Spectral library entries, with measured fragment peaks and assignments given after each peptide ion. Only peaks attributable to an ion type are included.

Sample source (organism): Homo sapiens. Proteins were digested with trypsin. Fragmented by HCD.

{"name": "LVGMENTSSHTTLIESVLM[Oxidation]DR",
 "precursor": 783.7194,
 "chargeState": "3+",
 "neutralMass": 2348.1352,
 "mz_values": [104.053, 110.071, 175.119, 185.165, 213.160, 215.139, 216.098, 243.134, 270.181, 437.181, 486.269, 550.267, 620.783, 649.338, 672.367, 736.367, 801.409, 865.407, 910.447, 965.962, 974.971, 978.492, 1037.000, 1040.482, 1059.993, 1060.492, 1068.999, 1091.574, 1118.528, 1192.627, 1229.674, 1293.666],
 "intensity_values": [46, 85, 195, 999, 260, 43, 33, 34, 172, 61, 43, 131, 44, 46, 89, 167, 113, 186, 52, 37, 61, 121, 172, 38, 70, 112, 294, 65, 38, 65, 45, 70],
 "assignment": ["imm(M)", "imm(H)", "y1", "a2", "b2", "int. TL", "int. NT", "int. IE", "b3", "y3", "y4-CH4SO", "y4", "b12-H2O²⁺", "y5", "y6-CH4SO", "y6", "y7-CH4SO", "y7", "y16²⁺", "y17-H2O²⁺", "y17²⁺", "y8", "y19-CH4SO²⁺", "y18²⁺", "y19-H2O²⁺", "y19-NH3²⁺", "y19²⁺", "y9", "y20²⁺", "y10", "y11-CH4SO", "y11"]}
Match probability: 0.99

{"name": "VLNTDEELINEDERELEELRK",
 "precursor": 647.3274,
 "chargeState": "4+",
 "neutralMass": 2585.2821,
 "mz_values": [102.055, 129.102, 147.113, 185.165, 188.103, 189.087, 199.071, 213.160, 216.098, 217.082, 228.135, 341.218, 416.298, 601.331, 658.844, 723.365, 771.871, 780.386, 784.337, 801.362, 836.928, 884.958, 893.471, 957.991, 1022.512, 1080.028],
 "intensity_values": [244, 143, 121, 584, 103, 73, 132, 246, 180, 145, 95, 290, 98, 270, 134, 187, 137, 999, 102, 105, 532, 72, 269, 192, 174, 287],
 "assignment": ["imm(E)", "y1-H2O", "y1", "a2", "int. NT-CO", "int. TD-CO", "int. TD-H2O", "b2", "int. NT", "int. TD", "int. LN", "int. LIN", "y3", "y9²⁺", "y10²⁺", "y11²⁺", "y12-NH3²⁺", "y12²⁺", "b7-NH3", "b7", "y13²⁺", "y14-NH3²⁺", "y14²⁺", "y15²⁺", "y16²⁺", "y17²⁺"]}
Match probability: 0.99